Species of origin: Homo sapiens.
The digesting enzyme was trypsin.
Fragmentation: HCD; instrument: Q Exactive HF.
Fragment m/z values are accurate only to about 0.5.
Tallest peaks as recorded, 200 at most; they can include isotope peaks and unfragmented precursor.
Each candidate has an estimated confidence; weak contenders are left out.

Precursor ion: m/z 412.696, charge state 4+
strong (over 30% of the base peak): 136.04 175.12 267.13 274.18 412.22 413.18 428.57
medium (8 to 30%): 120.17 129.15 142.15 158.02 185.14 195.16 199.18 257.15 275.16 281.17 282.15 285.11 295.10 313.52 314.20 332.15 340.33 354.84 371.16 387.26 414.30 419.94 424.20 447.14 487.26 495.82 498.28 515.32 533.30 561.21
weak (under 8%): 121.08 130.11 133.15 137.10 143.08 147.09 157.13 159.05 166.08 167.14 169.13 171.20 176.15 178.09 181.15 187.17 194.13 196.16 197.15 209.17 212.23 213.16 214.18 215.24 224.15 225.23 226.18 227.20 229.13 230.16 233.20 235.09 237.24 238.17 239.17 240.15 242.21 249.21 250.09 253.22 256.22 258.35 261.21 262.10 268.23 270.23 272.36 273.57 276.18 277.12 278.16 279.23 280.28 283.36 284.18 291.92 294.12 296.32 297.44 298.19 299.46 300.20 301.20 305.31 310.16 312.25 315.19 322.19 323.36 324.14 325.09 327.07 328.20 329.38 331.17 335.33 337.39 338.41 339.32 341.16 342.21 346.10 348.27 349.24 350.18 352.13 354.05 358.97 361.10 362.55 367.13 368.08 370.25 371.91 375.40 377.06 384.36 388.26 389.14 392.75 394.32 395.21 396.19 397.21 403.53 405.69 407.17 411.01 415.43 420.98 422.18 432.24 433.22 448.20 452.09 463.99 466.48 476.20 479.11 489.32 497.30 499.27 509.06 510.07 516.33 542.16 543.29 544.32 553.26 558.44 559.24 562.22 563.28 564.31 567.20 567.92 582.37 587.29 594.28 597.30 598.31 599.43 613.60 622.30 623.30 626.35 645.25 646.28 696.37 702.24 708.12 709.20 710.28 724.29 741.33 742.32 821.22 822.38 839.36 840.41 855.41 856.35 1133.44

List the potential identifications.
FFHGHDNYDQLVR
Confidence: 99%
Other possibilities: n/a

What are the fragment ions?
immonium F	120.17
immonium Y	136.04
y(1)-NH3	158.02
y(1)	175.12
y(2)-NH3	257.15
a(2)	267.13
y(2)	274.18
b(2)	295.10
b(5) 2+	313.52
b(8) 3+	340.33
b(6) 2+	371.16
y(3)	387.26
y(3) M+1	388.26
b(7) 2+	428.57
b(3)	432.24
b(4)	489.32
y(4)-NH3	498.28
y(4)-NH3 M+1	499.27
y(4)	515.32
b(5)	626.35
b(6)	741.33
b(6) M+1	742.32
b(7)	855.41
b(9)	1133.44

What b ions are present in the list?
b2, b3, b4, b5, b6, b7, b8 and b9.